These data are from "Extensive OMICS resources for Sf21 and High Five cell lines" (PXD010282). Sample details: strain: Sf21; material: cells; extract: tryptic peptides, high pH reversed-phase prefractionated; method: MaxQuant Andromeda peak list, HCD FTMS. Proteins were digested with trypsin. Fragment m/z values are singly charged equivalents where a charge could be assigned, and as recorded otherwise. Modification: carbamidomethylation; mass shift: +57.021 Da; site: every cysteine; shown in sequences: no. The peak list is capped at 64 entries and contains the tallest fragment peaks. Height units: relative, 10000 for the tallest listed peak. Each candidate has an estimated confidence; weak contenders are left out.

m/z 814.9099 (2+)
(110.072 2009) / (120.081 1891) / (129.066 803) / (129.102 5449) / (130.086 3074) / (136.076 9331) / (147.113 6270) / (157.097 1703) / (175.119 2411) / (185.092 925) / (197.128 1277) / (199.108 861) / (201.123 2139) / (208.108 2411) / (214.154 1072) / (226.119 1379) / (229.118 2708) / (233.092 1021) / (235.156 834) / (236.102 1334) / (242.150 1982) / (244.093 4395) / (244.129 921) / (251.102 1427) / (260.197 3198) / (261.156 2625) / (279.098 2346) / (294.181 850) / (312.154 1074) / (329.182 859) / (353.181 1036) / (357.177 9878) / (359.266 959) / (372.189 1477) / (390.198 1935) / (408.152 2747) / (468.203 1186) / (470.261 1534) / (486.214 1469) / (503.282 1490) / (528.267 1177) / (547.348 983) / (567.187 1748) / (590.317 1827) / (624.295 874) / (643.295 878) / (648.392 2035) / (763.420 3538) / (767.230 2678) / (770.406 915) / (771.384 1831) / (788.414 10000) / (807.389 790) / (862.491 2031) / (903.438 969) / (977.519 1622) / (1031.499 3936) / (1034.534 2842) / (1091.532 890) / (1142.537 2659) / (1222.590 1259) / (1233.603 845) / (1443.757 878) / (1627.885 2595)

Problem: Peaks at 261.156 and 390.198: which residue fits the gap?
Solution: Difference 129.042, in line with glutamate (E) (residue mass 129.043).

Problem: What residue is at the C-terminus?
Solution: Residue: lysine (K).

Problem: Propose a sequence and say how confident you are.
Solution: IDQLQGADPTSLENK
How sure: 99%

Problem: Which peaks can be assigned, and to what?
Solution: 129.07 = int GA; 129.10 = y(1)-H2O; 130.09 = y(1)-NH3; 147.11 = y(1); 199.11 = int PT; 201.12 = a(2); 214.15 = int QL-CO; 229.12 = b(2); 242.15 = int QL; 244.09 = int DQ; 244.13 = y(2)-NH3; 261.16 = y(2); 329.18 = a(3); 357.18 = b(3); 372.19 = y(3)-H2O; 390.20 = y(3); 470.26 = b(4); 503.28 = y(4); 528.27 = int PTSLE; 590.32 = y(5); 770.41 = y(7)-H2O; 771.38 = y(7)-NH3; 788.41 = y(7); 903.44 = y(8); 1031.50 = y(10); 1142.54 = y(11)-NH3; 1222.59 = b(12)-NH3

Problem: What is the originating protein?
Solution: SFRICE_000812 (LOC118262944, A0A2H1VHQ7, Spodoptera frugiperda), residues 88 to 102.

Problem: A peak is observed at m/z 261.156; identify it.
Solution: m/z: 261.156 | Ion: y(2) | Description: the last 2 residues (NK), charge 1+